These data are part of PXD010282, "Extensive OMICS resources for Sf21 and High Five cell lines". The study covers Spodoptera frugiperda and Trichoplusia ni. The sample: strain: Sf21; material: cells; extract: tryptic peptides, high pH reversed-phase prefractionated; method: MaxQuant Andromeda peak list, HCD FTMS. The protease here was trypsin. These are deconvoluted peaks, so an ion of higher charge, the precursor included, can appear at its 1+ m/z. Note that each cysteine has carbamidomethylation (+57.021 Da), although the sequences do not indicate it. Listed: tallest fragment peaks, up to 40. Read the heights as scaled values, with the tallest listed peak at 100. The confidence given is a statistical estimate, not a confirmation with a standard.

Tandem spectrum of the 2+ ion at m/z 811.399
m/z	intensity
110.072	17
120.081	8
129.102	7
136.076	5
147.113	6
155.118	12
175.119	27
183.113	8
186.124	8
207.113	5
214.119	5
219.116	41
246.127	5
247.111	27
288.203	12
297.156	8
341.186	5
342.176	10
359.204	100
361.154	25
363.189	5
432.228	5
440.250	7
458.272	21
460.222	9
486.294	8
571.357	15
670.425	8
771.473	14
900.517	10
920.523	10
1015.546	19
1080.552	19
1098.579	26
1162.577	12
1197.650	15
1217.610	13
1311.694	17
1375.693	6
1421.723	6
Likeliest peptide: M[Oxidation]VNVM[Oxidation]DETVLVPSR
Confidence: firm
PTMs: oxidation on M1 and oxidation on M5 | Molecular formula: C67H116N18O24S2 | Intensity explained: 74%
Fragment annotation: y1 (175.119); y3 (359.204); y4 (458.272); y5 (571.357); y6 (670.425); y7 (771.473); y8 (900.517); y9 (1015.546); y10 (1162.577); y12 (1375.693); b2 (247.111); b3 (361.154); b4 (460.222); y3-NH3 (342.176); y10-CH4SO (1098.579); y11-CH4SO (1197.650); y12-CH4SO (1311.694); b2-CH4SO (183.113); b3-CH4SO (297.156); a2 (219.116); a4 (432.228); internal VN-CO (186.124); internal VN (214.119)